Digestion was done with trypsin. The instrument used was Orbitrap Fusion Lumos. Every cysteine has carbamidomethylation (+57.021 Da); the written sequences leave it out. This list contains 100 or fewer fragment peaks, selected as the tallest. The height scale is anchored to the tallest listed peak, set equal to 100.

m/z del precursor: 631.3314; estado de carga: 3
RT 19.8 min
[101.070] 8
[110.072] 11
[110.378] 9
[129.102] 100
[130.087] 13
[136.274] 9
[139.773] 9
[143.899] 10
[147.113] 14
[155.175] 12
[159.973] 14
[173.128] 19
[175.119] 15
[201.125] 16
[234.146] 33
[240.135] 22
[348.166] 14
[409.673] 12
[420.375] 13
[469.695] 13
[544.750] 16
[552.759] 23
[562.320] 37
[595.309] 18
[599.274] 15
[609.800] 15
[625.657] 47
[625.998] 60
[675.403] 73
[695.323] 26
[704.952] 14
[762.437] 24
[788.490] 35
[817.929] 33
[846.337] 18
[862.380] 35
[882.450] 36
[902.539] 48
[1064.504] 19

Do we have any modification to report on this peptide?
Nope.

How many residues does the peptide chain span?
Peptide length = 16 residues.

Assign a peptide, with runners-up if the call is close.
KEMTNEEKNIITNLSK
Est. probability: 99%

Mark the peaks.
129.102 y1-18
130.087 y1-17
147.113 y1
173.128 internal LS-28
201.125 internal LS
234.146 y2
240.135 b2-18
552.759 b9^2+
562.320 y5
625.657 precursor-17^3+
675.403 y6
788.490 y7
817.929 y14^2+
882.450 y15^2+
902.539 y8

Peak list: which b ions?
b9.